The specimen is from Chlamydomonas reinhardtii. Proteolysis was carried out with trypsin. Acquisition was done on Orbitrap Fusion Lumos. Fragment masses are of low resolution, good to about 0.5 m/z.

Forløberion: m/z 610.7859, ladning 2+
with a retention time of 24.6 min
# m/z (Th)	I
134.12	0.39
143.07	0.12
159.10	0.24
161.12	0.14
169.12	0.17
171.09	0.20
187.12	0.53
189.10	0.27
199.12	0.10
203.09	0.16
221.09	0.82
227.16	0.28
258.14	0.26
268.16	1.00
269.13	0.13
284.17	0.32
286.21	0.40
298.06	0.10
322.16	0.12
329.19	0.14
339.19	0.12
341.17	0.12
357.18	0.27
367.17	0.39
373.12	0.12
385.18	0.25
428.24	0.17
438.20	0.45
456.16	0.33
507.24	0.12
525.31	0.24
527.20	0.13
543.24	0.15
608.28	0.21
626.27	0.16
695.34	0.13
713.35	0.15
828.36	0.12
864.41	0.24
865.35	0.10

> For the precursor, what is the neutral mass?
In daltons, 1219.557, from (m/z − 1.00728) × 2.

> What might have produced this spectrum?
VSVAPEGTASTSD
Confidence in the match: confident

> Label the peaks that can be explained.
* 134.12 = y1
* 221.09 = y2
* 322.16 = y3
* 864.41 = y9
* 187.12 = b2
* 286.21 = b3
* 357.18 = b4
* 203.09 = y2-H2O
* 169.12 = b2-H2O
* 268.16 = b3-H2O
* 339.19 = b4-H2O
* 159.10 = a2
* 258.14 = a3
* 329.19 = a4
* 865.35 = y9 M+1

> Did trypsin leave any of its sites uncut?
No.

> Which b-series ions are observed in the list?
b2, b3 and b4.